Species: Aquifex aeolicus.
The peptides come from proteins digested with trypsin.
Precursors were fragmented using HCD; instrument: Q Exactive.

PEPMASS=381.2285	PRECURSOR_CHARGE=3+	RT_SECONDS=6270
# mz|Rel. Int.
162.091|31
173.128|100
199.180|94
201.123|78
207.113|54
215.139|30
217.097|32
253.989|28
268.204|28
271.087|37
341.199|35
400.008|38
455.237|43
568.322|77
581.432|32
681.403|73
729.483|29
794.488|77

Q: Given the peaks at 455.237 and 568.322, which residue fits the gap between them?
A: gap=113.085; residue=leucine or isoleucine (L/I); residue mass=113.084

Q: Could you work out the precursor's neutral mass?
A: Applying (m/z − 1.00728) × 3 yields 1140.664 Da.

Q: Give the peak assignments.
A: 341.199 is y3 +HGK, 455.237 is y4 +N, 568.322 is y5 +L, 681.403 is y6 +L, 794.488 is y7 +L, 217.097 is b2-18, 207.113 is a2, 173.128 is internal SL-28, 201.123 is internal SL

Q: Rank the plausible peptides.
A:
* FSLLLLNHGK 0.99

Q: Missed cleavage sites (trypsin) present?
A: There are none.

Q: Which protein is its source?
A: Endonuclease III (mutY3, O66786), residues 193 to 202.

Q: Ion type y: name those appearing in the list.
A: y3, y4, y5, y6 and y7.

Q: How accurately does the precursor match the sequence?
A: With a calculated m/z of 381.2291, the error comes to -1.6 ppm.